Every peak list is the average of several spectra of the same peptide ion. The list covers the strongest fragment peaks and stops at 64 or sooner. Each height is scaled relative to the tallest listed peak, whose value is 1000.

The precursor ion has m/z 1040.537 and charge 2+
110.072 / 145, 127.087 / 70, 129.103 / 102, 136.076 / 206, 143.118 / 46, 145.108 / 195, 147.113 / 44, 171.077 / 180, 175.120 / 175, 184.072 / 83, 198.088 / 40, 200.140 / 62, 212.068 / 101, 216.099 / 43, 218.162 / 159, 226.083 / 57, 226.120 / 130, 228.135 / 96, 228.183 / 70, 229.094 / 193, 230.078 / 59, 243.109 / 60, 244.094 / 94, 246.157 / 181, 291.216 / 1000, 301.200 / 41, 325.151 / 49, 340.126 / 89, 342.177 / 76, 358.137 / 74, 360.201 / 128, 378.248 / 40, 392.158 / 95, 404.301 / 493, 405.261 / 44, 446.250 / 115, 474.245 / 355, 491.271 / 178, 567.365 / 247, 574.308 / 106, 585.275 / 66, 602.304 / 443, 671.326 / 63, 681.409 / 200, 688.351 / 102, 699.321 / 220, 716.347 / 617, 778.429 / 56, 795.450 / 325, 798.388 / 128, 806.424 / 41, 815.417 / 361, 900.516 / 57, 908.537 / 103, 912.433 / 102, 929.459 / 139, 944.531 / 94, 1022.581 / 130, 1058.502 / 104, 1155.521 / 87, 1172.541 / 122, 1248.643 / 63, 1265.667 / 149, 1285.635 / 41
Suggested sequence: [+144.1021]-TNNQNVNENINNYIK[+144.1021]
Reliability: 99%
Formula: C82[13C]6H142N26[15N]2O30 | Theoretical neutral mass: 2079.0589 Da | Share of listed intensity explained: 81%
Matched peaks: imm Y = 136.076; intact tag = 145.108; int. NI-CO = 200.140; int. NE-CO = 216.099; a1 = 218.162; int. NE-H2O = 226.083; int. NI = 228.135; int. NN = 229.094; int. NQ = 243.109; int. NE = 244.094; b1 = 246.157; y1 = 291.216; int. NEN-H2O = 340.126; int. QNV = 342.177; int. NEN = 358.137; b2 = 360.201; int. NNY = 392.158; y2 = 404.301; a3 = 446.250; b3 = 474.245; y3 = 567.365; a4 = 574.308; b4-NH3 = 585.275; b4 = 602.304; y4 = 681.409; a5 = 688.351; b5-NH3 = 699.321; b5 = 716.347; y5-NH3 = 778.429; y5 = 795.450; b6-NH3 = 798.388; b6 = 815.417; y6 = 908.537; b7-NH3 = 912.433; b7 = 929.459; y7 = 1022.581; b8 = 1058.502; b9-NH3 = 1155.521; b9 = 1172.541; y9-NH3 = 1248.643; y9 = 1265.667; b10 = 1285.635

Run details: The sample was sourced from Plasmodium falciparum. Precursor fragmentation: HCD.